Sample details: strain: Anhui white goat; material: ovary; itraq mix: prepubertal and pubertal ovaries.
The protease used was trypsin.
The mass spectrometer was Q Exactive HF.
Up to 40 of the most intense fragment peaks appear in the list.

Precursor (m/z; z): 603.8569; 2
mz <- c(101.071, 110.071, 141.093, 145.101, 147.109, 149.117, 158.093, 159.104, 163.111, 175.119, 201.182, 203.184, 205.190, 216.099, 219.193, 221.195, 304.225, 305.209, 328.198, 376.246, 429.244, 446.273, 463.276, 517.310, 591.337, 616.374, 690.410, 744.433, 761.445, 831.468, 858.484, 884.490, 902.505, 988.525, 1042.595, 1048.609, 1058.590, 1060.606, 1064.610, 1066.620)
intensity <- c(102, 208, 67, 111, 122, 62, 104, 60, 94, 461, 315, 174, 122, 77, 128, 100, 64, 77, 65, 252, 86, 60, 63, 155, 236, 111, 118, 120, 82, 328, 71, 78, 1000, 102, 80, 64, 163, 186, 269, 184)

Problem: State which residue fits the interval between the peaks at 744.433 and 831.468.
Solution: The match is serine (S): gap 87.035, residue mass 87.032.

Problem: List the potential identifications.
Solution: [iTRAQ8plex]-ASQVATGIR - high

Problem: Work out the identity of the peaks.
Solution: 175.12: y1; 831.47: y8; 376.25: b1; 591.34: b3; 517.31: y5; 744.43: y7; 690.41: b4; 616.37: y6; 158.09: y1-NH3; 101.07: Imm-Q; 429.24: y4-NH3; 761.45: b5; 216.10: int(SQ); 328.20: y3-NH3; 463.28: b2; 446.27: y4

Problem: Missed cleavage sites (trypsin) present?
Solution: Zero missed sites.

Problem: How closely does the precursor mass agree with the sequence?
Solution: Theory gives m/z 603.8590; the error is then -3.5 ppm.